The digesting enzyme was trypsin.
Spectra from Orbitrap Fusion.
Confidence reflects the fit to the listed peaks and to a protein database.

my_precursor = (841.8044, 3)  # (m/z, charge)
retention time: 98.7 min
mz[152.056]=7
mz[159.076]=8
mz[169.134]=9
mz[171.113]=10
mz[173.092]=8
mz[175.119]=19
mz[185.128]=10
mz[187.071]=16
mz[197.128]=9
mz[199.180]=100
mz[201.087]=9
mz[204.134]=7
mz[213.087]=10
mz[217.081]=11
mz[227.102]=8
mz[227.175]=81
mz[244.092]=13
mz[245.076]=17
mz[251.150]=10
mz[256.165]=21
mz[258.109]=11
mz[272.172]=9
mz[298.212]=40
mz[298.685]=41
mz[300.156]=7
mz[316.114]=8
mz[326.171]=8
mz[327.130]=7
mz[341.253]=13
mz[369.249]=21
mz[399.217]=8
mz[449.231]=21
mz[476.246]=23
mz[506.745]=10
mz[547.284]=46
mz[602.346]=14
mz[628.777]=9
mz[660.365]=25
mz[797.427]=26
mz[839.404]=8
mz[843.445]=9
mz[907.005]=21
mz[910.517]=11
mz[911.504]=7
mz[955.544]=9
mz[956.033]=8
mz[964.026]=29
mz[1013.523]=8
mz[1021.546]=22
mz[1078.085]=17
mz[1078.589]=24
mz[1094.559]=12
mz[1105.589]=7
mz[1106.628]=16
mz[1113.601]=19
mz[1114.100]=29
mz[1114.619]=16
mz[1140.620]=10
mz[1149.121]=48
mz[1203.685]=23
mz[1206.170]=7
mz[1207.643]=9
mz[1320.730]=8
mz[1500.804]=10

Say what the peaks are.
mz,ion
159.076,int(GT)
169.134,int(PV-CO)
185.128,int(LA)
197.128,int(PV)
199.180,a2
204.134,y2
227.175,b2
244.092,int(QD)
251.150,int(IH)
256.165,int(LAA)
298.212,b3
300.156,int(ALD)
327.130,int(DNP)
341.253,a4
369.249,b4
399.217,y8++
476.246,y5
547.284,y6
602.346,y12++
660.365,y7
797.427,y8
907.005,y17++
910.517,y9
964.026,y18++
1021.546,y19++
1078.085,y20++
1078.589,y20++ isotope
1106.628,y11
1113.601,y21++
1114.100,y21++ isotope
1149.121,y22++
1203.685,y12
1207.643,b11
1320.730,b12

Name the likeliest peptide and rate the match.
LLAALDNPQDRLPPVIHIAGTNGK (confidence 99%)